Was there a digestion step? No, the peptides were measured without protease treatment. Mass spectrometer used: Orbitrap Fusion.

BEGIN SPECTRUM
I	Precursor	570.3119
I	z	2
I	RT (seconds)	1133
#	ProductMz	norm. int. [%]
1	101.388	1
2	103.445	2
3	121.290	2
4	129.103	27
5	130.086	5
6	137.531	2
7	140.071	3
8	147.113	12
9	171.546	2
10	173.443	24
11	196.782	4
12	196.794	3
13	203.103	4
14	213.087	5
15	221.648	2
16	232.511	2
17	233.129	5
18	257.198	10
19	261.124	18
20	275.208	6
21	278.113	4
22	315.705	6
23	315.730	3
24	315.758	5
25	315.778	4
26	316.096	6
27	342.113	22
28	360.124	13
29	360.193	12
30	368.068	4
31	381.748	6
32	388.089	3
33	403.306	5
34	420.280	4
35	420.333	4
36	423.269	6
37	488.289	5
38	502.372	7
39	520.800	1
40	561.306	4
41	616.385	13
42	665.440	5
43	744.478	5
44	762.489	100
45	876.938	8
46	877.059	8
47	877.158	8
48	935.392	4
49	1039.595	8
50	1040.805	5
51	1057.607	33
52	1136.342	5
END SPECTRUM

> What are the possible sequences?
ETM[+15.9949]PYVKKK
Confidence: almost certain

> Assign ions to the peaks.
147.113: y1
275.208: y2
403.306: y3
502.372: y4
665.440: y5
762.489: y6
381.748: y6 2+
129.103: y1-H2O
130.086: y1-NH3
257.198: y2-H2O
213.087: b2-H2O
360.124: b3-H2O
203.103: a2
561.306: p-H2O 2+
360.193: int(PYV)
488.289: int(PYVK)
616.385: int(PYVKK)

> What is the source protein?
Ribonucleoside-diphosphate reductase subunit M2 B (RRM2B, Q7LG56), residues 160 to 168.

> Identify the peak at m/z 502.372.
The identity of the m/z 502.372 peak is y4: the last 4 residues (VKKK), charge 1+.